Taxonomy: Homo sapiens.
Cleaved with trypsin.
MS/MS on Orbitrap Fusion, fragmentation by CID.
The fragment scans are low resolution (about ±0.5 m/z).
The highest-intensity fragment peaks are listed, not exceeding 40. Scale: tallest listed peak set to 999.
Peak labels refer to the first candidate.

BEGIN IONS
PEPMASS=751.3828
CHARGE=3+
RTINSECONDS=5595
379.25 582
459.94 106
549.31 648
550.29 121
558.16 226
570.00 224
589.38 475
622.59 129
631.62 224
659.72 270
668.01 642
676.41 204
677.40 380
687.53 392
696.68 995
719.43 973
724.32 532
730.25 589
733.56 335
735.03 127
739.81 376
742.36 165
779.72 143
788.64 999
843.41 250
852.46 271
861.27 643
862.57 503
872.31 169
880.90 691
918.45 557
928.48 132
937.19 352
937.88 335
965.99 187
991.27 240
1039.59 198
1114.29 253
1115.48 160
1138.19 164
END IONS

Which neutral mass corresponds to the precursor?
A neutral mass of 2251.127 Da follows from (m/z − 1.00728) × 3.

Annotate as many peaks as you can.
m/z 379.25: y3
m/z 459.94: b7^2+
m/z 549.31: y5
m/z 550.29: y5 13C
m/z 558.16: b9^2+
m/z 570.00: y10^2+
m/z 589.38: b3
m/z 622.59: b10-H2O^2+
m/z 631.62: b10^2+
m/z 668.01: y12^2+
m/z 676.41: b4
m/z 677.40: y6
m/z 696.68: y13^2+
m/z 733.56: b5
m/z 788.64: b13^2+
m/z 843.41: b6-H2O or b14-H2O^2+
m/z 852.46: b14^2+
m/z 862.57: y8
m/z 880.90: b15^2+
m/z 918.45: b7
m/z 928.48: b16-H2O^2+
m/z 937.88: b16^2+
m/z 965.99: b17^2+
m/z 991.27: y9
m/z 1039.59: b18^2+

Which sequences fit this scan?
{"(+229.16)-M(+15.99)LVSGQGPVM(+15.99)ENAQGLGFR": "99%"}

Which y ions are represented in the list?
y3, y5, y6, y8, y9, y10, y12 and y13.

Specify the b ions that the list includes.
b3, b4, b5, b7, b9, b10, b13, b14, b15, b16, b17 and b18.